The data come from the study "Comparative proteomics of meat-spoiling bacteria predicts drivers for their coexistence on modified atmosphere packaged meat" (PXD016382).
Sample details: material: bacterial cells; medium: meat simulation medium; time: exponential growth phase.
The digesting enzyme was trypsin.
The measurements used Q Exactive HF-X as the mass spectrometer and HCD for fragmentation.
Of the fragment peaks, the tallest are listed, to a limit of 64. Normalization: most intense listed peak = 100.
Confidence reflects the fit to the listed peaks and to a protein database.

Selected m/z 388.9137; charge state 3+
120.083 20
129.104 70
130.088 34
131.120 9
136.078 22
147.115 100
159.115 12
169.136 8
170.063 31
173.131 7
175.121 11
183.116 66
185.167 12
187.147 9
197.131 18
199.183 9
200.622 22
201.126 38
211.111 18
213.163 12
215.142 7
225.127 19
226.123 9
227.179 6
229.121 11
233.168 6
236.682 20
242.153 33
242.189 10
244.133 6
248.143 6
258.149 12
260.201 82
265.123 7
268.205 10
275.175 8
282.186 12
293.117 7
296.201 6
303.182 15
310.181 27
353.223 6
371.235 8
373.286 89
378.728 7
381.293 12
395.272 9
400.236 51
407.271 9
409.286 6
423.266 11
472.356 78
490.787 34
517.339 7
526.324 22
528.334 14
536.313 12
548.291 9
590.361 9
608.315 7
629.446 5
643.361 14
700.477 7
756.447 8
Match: LVT(-h2o)LLDKPAGR
Match probability: 0.85
Runners-up: other (confidence 0.15)
Molecular formula: C53H93N15O14; Share of listed intensity explained: 18%; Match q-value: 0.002; Species: Brochothrix thermosphacta; Observed mass: 1163.719 Da
Explained peaks:
y1+: 175.121
a2+: 185.167
y4++: 200.622
b2+: 213.163
a3+: 268.205
b3+: 296.201
y3+: 303.182
y7++: 378.728
a4+: 381.293
y4+: 400.236
b4+: 409.286
b8-NH3++: 423.266
y10++: 526.324
y5+: 528.334
y6+: 643.361
y7+: 756.447